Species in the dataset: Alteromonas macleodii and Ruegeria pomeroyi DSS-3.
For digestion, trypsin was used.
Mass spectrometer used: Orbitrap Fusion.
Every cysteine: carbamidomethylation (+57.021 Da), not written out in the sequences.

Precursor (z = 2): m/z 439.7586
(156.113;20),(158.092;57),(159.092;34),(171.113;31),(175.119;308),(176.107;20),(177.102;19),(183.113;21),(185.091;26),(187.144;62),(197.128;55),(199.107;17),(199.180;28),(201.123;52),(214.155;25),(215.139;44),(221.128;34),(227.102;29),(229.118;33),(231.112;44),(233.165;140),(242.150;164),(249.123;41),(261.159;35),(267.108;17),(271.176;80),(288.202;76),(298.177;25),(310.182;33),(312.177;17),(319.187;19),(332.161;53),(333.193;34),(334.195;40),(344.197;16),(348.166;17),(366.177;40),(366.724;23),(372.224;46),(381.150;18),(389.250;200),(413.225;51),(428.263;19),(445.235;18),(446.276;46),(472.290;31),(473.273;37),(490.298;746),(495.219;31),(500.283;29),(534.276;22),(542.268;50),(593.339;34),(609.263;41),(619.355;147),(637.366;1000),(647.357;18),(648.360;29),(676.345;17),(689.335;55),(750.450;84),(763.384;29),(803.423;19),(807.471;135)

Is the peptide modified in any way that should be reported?
Nope.

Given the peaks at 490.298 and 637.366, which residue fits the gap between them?
A residue mass of 147.068, that of phenylalanine (F), matches the observed gap of 147.068.

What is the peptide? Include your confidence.
1. AGLFTTLR (very high)

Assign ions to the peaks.
158.092 y1-NH3; 171.113 GL internal; 175.119 y1; 187.144 TL-CO internal; 197.128 TL-H2O internal; 214.155 a3; 215.139 TL internal; 221.128 FT-CO internal; 231.112 FT-H2O internal; 233.165 LF-CO internal; 242.150 b3; 249.123 FT internal; 261.159 LF internal; 271.176 y2-NH3; 288.202 y2; 310.182 y5-H2O 2+; 319.187 y5 2+; 366.724 y6-H2O 2+; 372.224 y3-NH3; 389.250 y3; 472.290 y4-H2O; 473.273 y4-NH3; 490.298 y4; 619.355 y5-H2O; 637.366 y5; 750.450 y6; 807.471 y7
Probably mixed in: DIHENPEILFETHR [z=4] - 229.118 b2; 312.177 y2; 366.177 b3; 413.225 y3; 495.219 b4; 542.268 y4; 609.263 b5; 689.335 y5